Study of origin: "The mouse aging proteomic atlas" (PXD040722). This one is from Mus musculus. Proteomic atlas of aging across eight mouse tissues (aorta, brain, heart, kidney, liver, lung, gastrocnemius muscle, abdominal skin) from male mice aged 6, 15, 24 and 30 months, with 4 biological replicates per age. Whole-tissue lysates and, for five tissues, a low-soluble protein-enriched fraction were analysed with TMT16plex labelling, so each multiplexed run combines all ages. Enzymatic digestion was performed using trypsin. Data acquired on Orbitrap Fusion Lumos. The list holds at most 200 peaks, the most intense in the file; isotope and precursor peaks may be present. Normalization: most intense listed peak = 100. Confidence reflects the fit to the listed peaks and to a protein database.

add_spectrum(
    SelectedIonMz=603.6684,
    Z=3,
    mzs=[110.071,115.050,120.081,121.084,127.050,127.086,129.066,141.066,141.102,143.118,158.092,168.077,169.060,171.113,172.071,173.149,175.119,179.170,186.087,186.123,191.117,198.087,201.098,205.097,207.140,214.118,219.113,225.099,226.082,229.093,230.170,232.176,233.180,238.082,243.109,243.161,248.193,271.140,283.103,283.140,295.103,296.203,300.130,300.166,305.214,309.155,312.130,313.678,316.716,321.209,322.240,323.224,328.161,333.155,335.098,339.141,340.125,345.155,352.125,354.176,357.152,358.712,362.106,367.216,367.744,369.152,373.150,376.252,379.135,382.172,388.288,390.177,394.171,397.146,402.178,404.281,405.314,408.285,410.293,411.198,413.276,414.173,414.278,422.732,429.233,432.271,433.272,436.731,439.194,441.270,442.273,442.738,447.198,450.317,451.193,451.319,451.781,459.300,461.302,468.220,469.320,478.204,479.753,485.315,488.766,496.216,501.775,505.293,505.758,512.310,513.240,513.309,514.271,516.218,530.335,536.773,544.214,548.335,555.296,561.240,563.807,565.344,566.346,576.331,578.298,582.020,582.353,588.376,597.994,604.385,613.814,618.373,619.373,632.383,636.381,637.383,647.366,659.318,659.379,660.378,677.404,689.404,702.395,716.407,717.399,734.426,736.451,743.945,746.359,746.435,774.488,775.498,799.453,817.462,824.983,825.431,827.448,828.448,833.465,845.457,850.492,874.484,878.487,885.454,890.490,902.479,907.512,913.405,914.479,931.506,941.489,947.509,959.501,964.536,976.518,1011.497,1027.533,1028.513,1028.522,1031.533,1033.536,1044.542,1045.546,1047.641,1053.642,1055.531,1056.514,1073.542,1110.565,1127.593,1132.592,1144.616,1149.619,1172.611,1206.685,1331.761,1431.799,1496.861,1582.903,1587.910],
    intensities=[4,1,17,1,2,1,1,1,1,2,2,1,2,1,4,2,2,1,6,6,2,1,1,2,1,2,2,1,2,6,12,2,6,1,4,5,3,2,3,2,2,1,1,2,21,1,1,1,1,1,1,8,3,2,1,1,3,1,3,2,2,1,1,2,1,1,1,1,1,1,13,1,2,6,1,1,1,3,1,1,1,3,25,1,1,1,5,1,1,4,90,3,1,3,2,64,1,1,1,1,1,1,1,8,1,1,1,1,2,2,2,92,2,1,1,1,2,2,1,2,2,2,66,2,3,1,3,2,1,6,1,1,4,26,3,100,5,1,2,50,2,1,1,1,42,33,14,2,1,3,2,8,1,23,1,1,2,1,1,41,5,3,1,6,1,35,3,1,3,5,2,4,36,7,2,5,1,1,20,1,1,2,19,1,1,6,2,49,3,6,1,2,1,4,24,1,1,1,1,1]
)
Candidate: [TMTpro]-HAFGQGGNVADK[TMTpro] - secure
Explained intensity: 74%; Bonds covered: 11 of 11; Species: Mus musculus; Measured neutral mass: 1807.983 Da
Marked peaks:
110.071: immonium H
115.050: internal GG
120.081: immonium F
121.084: immonium F M+1
143.118: internal VA-CO
158.092: internal GQ-CO
171.113: internal VA
172.071: internal GN
186.087: internal GQ
186.123: internal NV-CO
191.117: internal AF-CO
205.097: internal FG
214.118: internal NV
219.113: internal AF
229.093: internal GGN
243.109: internal GQG
271.140: internal GNV
300.130: internal GQGG
305.214: intact tag
328.161: internal GGNV
333.155: internal FGQ
357.152: internal QGGN
390.177: internal FGQG
414.278: a1
442.273: b1
442.738: b6-H2O++
451.319: y1
485.315: a2
513.309: b2
548.335: y2-H2O
566.346: y2
578.298: b9-NH3++
597.994: precursor-NH3+++
613.814: b10-NH3++
619.373: y3-H2O
632.383: a3
637.383: y3
660.378: b3
689.404: a4
717.399: b4
736.451: y4
817.462: a5
827.448: b5-H2O
828.448: b5-H2O M+1
833.465: y5-NH3
845.457: b5
850.492: y5
874.484: a6
885.454: b6-NH3
890.490: y6-NH3
902.479: b6
907.512: y6
931.506: a7
941.489: b7-H2O
947.509: y7-NH3
959.501: b7
964.536: y7
1045.546: a8
1055.531: b8-H2O
1056.514: b8-NH3
1073.542: b8
1132.592: y9-NH3
1144.616: a9
1149.619: y9
1172.611: b9